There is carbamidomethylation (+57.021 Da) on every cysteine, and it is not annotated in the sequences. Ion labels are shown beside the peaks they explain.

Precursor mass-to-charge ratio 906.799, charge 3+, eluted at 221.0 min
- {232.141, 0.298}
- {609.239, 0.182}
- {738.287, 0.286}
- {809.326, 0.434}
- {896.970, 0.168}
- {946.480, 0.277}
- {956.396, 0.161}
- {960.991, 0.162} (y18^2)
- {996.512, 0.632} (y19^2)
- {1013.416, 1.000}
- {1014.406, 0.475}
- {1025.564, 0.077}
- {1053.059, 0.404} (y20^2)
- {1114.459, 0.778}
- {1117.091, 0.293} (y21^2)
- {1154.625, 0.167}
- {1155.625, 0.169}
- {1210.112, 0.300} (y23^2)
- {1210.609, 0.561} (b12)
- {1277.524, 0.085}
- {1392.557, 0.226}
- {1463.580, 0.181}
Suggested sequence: GLEGEQLAELVALRDTGCVAFGN[+0.9840]GLK - 0.45
Neutral mass: 2717.375 Da

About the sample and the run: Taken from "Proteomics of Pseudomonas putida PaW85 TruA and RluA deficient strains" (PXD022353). The sample was prepared from Pseudomonas putida KT2440. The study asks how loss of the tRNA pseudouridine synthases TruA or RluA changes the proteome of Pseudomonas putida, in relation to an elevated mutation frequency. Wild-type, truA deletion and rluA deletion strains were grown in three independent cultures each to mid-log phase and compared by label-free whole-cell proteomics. The peptides result from digestion with trypsin. Measured on LTQ Orbitrap XL.